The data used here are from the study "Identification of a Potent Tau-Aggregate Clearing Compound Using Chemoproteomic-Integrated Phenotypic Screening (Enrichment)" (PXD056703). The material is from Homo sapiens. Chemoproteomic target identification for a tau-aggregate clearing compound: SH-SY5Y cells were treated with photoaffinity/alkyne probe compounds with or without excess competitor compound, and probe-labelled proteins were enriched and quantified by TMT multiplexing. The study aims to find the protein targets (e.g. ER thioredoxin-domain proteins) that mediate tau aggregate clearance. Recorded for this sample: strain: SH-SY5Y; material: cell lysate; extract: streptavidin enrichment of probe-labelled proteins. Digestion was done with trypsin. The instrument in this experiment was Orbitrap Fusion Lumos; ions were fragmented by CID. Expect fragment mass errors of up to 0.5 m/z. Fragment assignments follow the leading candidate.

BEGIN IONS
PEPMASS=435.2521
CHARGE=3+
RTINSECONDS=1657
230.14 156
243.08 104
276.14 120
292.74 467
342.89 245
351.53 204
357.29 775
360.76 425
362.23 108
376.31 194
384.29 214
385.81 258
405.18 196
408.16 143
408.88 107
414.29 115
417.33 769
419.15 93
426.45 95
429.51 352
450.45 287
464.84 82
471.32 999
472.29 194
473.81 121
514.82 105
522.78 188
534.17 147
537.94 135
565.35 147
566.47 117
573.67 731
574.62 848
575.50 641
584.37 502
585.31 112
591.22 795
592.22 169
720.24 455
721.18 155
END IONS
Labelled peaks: {"276.14": "y2+", "405.18": "y3+", "534.17": "y4+", "591.22": "y5+", "720.24": "y6+", "360.76": "y6++", "417.33": "y7++", "473.81": "y8++", "471.32": "b2+", "584.37": "b3+", "292.74": "b3++", "357.29": "b4++", "385.81": "b5++", "450.45": "b6++", "514.82": "b7++", "565.35": "b8++", "429.51": "prec-H2O+++", "472.29": "b2+ 13C", "585.31": "b3+ 13C", "592.22": "y5+ 13C", "721.18": "y6+ 13C"}
Proposed peptide: K(+229.16)LLEGEETR (prob. 0.95)
PTMs: a TMT 6/10/11-plex tag on K1
Formula: C53[13C]4H99N14[15N]O19
Monoisotopic mass: 1302.7346 Da
Mass error: -0.1 ppm
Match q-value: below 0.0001
Observed mass: 1302.734 Da